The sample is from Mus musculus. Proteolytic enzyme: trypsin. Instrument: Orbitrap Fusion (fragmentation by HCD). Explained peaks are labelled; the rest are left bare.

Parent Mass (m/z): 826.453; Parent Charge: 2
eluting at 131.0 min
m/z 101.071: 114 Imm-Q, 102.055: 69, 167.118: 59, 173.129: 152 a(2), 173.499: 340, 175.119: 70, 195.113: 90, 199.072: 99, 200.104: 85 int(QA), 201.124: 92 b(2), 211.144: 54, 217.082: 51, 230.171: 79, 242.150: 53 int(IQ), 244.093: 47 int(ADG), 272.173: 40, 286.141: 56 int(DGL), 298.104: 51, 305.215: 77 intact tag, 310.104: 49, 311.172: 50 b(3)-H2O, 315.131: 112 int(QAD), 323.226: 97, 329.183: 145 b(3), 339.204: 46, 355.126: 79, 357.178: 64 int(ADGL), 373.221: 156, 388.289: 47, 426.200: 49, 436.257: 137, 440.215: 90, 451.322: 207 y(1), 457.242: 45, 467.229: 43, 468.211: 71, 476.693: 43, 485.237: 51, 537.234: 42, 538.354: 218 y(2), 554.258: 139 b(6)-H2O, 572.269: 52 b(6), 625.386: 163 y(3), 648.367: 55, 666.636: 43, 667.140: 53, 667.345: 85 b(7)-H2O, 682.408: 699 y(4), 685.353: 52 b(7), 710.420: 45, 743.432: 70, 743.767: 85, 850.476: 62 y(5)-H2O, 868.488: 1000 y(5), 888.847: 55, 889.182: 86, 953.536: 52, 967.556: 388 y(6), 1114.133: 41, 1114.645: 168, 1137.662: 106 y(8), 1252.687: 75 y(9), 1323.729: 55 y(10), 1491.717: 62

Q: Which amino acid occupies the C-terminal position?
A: K, that is, lysine.

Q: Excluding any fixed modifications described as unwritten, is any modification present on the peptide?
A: Yes, the peptide bears a TMTpro tag on K13.

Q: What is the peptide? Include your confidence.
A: SIQADGLVWGSSK[TMTpro] (0.99)

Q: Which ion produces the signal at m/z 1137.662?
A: At m/z 1137.662: y(8), corresponding to the last 8 residues (GLVWGSSK), charge 1+.